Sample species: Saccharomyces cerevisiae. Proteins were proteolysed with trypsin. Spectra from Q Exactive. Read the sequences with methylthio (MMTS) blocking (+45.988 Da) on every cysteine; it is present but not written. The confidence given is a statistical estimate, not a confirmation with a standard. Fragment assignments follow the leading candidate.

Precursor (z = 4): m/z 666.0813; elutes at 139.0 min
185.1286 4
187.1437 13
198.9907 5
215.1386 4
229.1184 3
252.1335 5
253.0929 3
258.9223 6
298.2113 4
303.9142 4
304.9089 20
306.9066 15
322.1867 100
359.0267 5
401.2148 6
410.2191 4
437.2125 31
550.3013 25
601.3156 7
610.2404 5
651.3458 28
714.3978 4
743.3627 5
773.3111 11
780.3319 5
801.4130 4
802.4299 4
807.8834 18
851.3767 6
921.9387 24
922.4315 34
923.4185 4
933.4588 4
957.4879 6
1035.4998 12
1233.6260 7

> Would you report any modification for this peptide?
Yes. Modification list: deamidation on N20.

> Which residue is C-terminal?
R, arginine.

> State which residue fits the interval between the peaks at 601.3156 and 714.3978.
Subtraction gives 113.0822, which matches the residue mass of leucine or isoleucine (L/I) (113.0841).

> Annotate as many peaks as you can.
187.1437: internal TL-CO, 215.1386: internal TL, 229.1184: internal ID, 253.0929: internal HD, 322.1867: y_2, 401.2148: y_7-H2O^2+, 410.2191: y_7^2+, 437.2125: y_3, 550.3013: y_4, 601.3156: b_5, 651.3458: y_5, 714.3978: b_6, 743.3627: b_12^2+, 801.4130: y_7-H2O, 807.8834: b_13^2+, 921.9387: b_15^2+, 957.4879: b_8, 1233.6260: b_10

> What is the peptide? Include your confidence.
KTLEEINELYHDEIDPATLN(+0.98)FR
Confidence: 0.99